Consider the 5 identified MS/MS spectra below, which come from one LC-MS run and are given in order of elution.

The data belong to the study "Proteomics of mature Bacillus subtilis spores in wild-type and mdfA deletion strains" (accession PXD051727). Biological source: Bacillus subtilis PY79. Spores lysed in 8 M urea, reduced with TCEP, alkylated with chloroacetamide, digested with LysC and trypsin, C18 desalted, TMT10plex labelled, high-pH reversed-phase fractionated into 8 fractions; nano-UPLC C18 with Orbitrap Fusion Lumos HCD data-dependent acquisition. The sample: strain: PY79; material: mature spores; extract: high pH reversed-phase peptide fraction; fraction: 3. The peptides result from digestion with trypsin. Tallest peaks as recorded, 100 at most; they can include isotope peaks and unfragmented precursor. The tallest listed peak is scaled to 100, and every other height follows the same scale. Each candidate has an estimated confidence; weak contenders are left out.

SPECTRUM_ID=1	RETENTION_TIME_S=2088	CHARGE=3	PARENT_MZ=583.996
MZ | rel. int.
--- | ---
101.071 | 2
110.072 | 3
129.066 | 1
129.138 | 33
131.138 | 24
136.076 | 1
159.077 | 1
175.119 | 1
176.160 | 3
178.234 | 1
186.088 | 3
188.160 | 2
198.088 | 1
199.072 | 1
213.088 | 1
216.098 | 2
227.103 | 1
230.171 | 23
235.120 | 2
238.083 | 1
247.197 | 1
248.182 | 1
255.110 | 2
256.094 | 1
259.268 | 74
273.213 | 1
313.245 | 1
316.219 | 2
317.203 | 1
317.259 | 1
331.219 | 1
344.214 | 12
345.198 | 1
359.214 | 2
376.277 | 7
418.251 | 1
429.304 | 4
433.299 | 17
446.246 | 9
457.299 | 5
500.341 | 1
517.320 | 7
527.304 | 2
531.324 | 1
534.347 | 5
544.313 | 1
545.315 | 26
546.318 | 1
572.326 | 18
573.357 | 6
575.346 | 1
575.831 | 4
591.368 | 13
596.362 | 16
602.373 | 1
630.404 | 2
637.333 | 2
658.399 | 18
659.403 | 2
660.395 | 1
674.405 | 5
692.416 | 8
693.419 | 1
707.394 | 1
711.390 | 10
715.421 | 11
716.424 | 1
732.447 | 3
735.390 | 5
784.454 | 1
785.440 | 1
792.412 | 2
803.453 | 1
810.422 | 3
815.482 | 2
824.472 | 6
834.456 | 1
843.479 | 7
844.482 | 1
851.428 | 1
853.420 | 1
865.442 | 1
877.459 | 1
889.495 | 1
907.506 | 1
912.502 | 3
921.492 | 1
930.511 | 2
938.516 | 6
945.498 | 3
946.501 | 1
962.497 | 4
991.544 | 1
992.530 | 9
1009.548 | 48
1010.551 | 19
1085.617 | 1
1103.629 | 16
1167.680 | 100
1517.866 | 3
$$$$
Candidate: [+229.1629]-ESVIGQSQTGTGK[+229.1629], secure
Assigned peaks: 101.071 imm. Q, 129.138 tag reporter, 131.138 tag reporter, 198.088 internal GTG-H2O, 216.098 internal GTG, 230.171 tag ion, 331.219 a1, 359.214 b1, 376.277 y1, 418.251 a2, 433.299 y2, 446.246 b2, 517.320 a3, 527.304 b3-H2O, 534.347 y3, 545.315 b3, 546.318 b3 13C, 573.357 y4-H2O, 591.368 y4, 630.404 a4, 658.399 b4, 659.403 b4 13C, 674.405 y5-H2O, 692.416 y5, 693.419 y5 13C, 715.421 b5, 716.424 b5 13C, 803.453 y6-NH3, 815.482 a6, 843.479 b6, 844.482 b6 13C, 889.495 y7-H2O, 907.506 y7, 912.502 b7-H2O, 930.511 b7

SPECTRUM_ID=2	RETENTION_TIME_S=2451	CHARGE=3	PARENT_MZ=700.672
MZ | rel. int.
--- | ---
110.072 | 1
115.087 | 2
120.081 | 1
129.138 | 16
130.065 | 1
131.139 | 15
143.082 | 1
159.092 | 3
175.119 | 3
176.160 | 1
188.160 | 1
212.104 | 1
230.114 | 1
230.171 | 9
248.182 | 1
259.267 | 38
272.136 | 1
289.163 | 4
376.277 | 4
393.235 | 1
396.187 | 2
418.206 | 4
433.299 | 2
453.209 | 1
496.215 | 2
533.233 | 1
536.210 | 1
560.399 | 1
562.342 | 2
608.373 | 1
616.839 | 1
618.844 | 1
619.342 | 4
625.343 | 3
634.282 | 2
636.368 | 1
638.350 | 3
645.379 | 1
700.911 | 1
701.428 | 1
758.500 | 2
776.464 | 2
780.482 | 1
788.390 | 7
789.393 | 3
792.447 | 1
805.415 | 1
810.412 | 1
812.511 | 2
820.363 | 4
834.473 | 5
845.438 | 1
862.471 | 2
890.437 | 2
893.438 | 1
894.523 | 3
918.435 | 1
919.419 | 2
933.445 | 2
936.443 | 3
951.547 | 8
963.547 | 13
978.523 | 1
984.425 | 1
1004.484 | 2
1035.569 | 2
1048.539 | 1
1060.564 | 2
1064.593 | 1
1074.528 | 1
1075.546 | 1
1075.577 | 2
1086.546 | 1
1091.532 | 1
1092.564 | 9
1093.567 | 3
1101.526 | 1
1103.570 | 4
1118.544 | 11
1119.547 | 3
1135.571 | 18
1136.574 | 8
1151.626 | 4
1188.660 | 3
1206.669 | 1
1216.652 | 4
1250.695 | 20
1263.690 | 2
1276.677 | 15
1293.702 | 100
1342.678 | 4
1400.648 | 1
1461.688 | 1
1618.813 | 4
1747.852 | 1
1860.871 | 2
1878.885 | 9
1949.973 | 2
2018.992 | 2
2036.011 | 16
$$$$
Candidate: [+229.1629]-YSRPEM[+15.9949]SAIWTDENR, probable
Assigned peaks: 129.138 tag reporter, 131.139 tag reporter, 159.092 imm. W, 175.119 y1, 230.171 tag ion, 272.136 y2-NH3, 289.163 y2, 393.235 b1, 418.206 y3, 533.233 y4, 608.373 a3, 619.342 b3-NH3, 634.282 y5, 636.368 b3, 820.363 y6, 834.473 a5, 845.438 b5-NH3, 862.471 b5, 933.445 y7, 1004.484 y8, 1103.570 b8-CH4SO, 1216.652 b9-CH4SO, 1400.648 y12-CH4SO, 1618.813 b12-CH4SO, 1747.852 b13-CH4SO

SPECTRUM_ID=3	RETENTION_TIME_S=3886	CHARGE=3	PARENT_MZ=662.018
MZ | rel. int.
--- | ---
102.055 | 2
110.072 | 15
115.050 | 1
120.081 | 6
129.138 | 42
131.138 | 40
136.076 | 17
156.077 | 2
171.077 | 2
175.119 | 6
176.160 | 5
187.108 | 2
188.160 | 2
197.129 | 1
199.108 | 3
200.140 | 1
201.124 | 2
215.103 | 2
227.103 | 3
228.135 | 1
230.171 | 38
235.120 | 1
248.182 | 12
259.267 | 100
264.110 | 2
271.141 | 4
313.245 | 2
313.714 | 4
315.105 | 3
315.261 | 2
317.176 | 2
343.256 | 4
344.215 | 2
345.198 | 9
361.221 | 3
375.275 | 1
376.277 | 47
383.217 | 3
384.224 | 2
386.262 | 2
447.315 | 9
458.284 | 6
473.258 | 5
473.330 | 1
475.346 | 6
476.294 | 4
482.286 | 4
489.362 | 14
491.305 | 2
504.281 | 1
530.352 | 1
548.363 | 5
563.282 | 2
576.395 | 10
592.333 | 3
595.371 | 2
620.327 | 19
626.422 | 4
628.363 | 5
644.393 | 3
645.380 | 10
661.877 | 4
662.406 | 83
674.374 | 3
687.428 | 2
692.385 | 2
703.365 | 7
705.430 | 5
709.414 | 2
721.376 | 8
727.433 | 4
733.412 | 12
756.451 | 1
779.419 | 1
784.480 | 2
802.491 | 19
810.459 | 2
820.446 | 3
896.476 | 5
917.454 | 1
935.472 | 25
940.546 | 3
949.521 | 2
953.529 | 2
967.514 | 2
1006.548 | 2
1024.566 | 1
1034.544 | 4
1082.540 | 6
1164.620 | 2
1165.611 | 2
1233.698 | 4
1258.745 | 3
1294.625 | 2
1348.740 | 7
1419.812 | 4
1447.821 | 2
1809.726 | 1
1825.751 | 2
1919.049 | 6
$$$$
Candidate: [+229.1629]-NFEIYADM[+15.9949]EHLK[+229.1629], probable
Assigned peaks: 102.055 imm. E, 110.072 imm. H, 120.081 imm. F, 129.138 tag reporter, 131.138 tag reporter, 136.076 imm. Y, 230.171 tag ion, 313.714 y3++, 344.215 b1, 376.277 y1, 489.362 y2, 592.333 a3, 620.327 b3, 626.422 y3, 733.412 b4, 896.476 b5, 953.529 y6-CH4SO, 967.514 b6, 1024.566 y7-CH4SO, 1082.540 b7, 1294.625 b9-CH4SO

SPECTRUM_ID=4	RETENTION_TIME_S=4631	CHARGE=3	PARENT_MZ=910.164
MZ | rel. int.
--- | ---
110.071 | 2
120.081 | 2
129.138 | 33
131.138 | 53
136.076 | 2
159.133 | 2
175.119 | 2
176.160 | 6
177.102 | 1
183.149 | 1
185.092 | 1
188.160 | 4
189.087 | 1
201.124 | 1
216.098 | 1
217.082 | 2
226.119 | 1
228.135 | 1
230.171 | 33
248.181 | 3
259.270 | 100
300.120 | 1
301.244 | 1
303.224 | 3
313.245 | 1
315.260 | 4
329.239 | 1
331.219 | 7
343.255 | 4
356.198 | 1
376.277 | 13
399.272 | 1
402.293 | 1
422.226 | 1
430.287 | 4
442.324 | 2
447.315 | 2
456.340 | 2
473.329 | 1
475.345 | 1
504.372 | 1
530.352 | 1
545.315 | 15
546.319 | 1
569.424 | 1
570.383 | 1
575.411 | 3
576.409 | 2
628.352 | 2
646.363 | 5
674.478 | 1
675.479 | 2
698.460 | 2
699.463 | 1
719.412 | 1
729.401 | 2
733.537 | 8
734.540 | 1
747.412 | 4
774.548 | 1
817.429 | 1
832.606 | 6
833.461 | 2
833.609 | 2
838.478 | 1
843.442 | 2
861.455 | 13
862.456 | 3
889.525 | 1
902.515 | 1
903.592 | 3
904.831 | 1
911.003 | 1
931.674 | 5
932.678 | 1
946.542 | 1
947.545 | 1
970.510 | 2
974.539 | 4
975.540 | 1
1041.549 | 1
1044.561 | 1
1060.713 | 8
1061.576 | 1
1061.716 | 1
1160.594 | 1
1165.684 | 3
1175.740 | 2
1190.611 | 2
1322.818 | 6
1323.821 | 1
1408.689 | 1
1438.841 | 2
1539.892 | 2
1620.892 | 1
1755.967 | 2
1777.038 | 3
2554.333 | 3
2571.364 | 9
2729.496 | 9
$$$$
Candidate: [+229.1629]-TVDTTNISETDFDEVVK[+229.1629]K[+229.1629], secure
Assigned peaks: 120.081 imm. F, 129.138 tag reporter, 131.138 tag reporter, 230.171 tag ion, 303.224 a1, 331.219 b1, 376.277 y1, 402.293 a2, 430.287 b2, 545.315 b3, 546.319 b3 13C, 628.352 b4-H2O, 646.363 b4, 719.412 a5, 729.401 b5-H2O, 733.537 y2, 734.540 y2 13C, 747.412 b5, 832.606 y3, 833.461 a6, 833.609 y3 13C, 843.442 b6-H2O, 861.455 b6, 862.456 b6 13C, 931.674 y4, 932.678 y4 13C, 946.542 a7, 947.545 a7 13C, 974.539 b7, 975.540 b7 13C, 1060.713 y5, 1061.576 b8, 1061.716 y5 13C, 1175.740 y6, 1190.611 b9, 1322.818 y7, 1323.821 y7 13C

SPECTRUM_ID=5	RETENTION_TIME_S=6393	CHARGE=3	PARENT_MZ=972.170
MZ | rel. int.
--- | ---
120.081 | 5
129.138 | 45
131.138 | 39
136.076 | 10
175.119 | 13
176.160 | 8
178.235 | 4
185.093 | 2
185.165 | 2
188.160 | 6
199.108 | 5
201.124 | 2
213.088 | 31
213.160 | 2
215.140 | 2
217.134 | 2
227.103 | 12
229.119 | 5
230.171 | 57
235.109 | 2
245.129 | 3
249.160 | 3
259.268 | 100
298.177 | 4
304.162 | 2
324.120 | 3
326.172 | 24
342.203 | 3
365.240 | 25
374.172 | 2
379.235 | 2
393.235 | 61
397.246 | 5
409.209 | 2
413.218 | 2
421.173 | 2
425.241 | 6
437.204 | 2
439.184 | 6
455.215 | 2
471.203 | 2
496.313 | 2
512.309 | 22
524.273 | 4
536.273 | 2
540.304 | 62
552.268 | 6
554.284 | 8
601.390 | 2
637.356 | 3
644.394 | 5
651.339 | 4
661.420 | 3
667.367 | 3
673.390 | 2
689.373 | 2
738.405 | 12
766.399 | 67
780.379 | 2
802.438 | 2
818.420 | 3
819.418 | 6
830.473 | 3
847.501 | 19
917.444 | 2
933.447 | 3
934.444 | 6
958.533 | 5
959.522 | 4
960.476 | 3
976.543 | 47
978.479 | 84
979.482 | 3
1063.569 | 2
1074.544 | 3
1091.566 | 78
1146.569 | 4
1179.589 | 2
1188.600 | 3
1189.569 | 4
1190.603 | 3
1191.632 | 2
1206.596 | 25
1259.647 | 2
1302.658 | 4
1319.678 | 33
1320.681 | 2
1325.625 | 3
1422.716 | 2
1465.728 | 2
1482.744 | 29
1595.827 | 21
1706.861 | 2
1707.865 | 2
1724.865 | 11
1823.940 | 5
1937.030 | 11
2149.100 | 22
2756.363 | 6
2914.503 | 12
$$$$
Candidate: [+229.1629]-YFPEPDLVELYIDDEWK[+229.1629]ER, secure
Assigned peaks: 120.081 imm. F, 129.138 tag reporter, 131.138 tag reporter, 136.076 imm. Y, 175.119 y1, 185.093 internal PD-CO, 185.165 internal LV-CO, 199.108 internal PE-CO, 201.124 internal DL-CO, 213.088 internal PD, 213.160 internal LV, 217.134 internal FP-CO, 227.103 internal PE, 229.119 internal DL, 230.171 tag ion, 245.129 internal FP, 304.162 y2, 326.172 internal PDL, 342.203 internal LVE, 365.240 a1, 374.172 internal FPE, 393.235 b1, 425.241 internal PDLV, 439.184 internal PEPD, 455.215 internal EPDL, 512.309 a2, 540.304 b2, 552.268 internal PEPDL, 554.284 internal PDLVE, 637.356 b3, 644.394 y3-NH3, 651.339 y8-H2O++, 661.420 y3, 667.367 internal PDLVEL, 673.390 internal EWK[+229.1629], 738.405 a4, 766.399 b4, 830.473 y4-NH3, 847.501 y4, 958.533 y5-H2O, 959.522 y5-NH3, 960.476 b6-H2O, 976.543 y5, 978.479 b6, 979.482 b6 13C, 1063.569 a7, 1074.544 y6-NH3, 1091.566 b7, 1179.589 y17-NH3++, 1189.569 y7-NH3, 1206.596 y7, 1302.658 y8-NH3, 1319.678 b9, 1320.681 b9 13C, 1465.728 y9-NH3, 1482.744 y9, 1595.827 b11, 1706.861 y11-H2O, 1707.865 y11-H2O 13C, 1724.865 y11, 1823.940 b13, 1937.030 y13, 2149.100 y15, 2914.503 p